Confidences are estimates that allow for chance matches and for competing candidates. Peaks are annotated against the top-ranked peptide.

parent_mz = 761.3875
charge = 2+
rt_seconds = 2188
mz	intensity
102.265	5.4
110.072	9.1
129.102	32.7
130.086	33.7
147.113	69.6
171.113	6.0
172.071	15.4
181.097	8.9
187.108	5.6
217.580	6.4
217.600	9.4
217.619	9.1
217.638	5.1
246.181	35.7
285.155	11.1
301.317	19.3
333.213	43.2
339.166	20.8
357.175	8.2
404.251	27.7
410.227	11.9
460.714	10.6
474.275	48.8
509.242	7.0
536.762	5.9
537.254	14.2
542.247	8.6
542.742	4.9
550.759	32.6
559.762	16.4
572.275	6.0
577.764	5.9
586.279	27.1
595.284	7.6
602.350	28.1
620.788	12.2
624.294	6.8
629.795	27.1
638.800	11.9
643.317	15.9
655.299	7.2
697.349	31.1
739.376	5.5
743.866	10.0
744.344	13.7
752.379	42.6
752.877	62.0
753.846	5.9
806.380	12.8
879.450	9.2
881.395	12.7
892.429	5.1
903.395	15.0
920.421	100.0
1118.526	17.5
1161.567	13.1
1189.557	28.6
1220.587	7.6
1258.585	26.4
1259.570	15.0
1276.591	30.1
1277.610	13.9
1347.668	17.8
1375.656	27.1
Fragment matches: 147.113 -> y(1) +K, 246.181 -> y(2) +V, 333.213 -> y(3) +S, 404.251 -> y(4) +A, 602.350 -> y(6) +PT, 879.450 -> y(8) +YN, 172.071 -> b(2) +NG, 285.155 -> b(3) +L, 643.317 -> b(6) +SRD, 806.380 -> b(7) +Y, 920.421 -> b(8) +N, 460.714 -> b(8)++, 509.242 -> b(9)++ +P, 1118.526 -> b(10) +T, 559.762 -> b(10)++, 1189.557 -> b(11) +A, 595.284 -> b(11)++, 1276.591 -> b(12) +S, 638.800 -> b(12)++, 1375.656 -> b(13) +V, 129.102 -> y(1)-H2O, 130.086 -> y(1)-NH3, 1220.587 -> y(11)-NH3, 903.395 -> b(8)-NH3, 550.759 -> b(10)-H2O++, 586.279 -> b(11)-H2O++, 1258.585 -> b(12)-H2O, 1259.570 -> b(12)-NH3, 629.795 -> b(12)-H2O++, 892.429 -> a(8), 1161.567 -> a(11), 1347.668 -> a(13), 752.379 -> precursor-H2O++, 752.877 -> precursor-NH3++, 171.113 -> internal GL, 187.108 -> internal SV, 357.175 -> internal PTAS
Suggested sequence: NGLSRDYNPTASVK
Match probability: 0.99
Elemental formula: C64H104N20O23 | Error: +1.4 ppm | Cleavages seen: 10 of 13 | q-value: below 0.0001 | Measured neutral mass: 1520.760 Da

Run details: The sample material stems from Mus musculus. Brain regions lysed in SDS; MED FASP digestion with LysC then trypsin without cysteine alkylation; LC-MS/MS on Q Exactive HF; MaxQuant analysis with total protein approach quantification. The sample: strain: C57BL/10J; extract: SDS lysate, MED FASP LysC and trypsin digest. Digestion was done with trypsin. Mass spectrometer Q Exactive HF, fragmentation HCD.